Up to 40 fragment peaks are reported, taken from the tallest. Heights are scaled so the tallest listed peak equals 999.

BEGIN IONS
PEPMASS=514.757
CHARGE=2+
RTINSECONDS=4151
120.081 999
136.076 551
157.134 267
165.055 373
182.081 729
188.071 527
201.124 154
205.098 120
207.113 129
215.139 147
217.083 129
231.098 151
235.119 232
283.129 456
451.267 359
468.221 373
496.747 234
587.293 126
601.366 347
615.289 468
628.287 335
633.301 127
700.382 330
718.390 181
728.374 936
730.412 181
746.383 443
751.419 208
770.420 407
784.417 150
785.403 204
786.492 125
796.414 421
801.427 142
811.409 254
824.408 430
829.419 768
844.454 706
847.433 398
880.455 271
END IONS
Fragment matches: y1 = 182.081, y2 = 283.129, y6 = 770.420, b5 = 633.301, b6 = 746.383, b7 = 847.433, b4-H2O = 468.221, b5-H2O = 615.289, b6-H2O = 728.374, b7-H2O = 829.419, a2 = 231.098, a6 = 718.390, int LT = 215.139, F immonium = 120.081, Y immonium = 136.076
Match: EEARFLTY
Match probability: 0.99
Mods: none
Formula: C47H69N11O15
Monoisotopic mass: 1027.4975 Da
Taxon: Homo sapiens
Precursor neutral mass: 1027.499 Da

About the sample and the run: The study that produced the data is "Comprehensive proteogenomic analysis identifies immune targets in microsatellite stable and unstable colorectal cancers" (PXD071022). Species of origin: Homo sapiens. Sample details: material: primary tumor tissue (large intestine); clinical group: colorectal adenocarcinoma; extract: HLA class I peptides (W6/32 immunoprecipitation). The peptides were analyzed without enzymatic digestion. Which instrument? Orbitrap Ascend.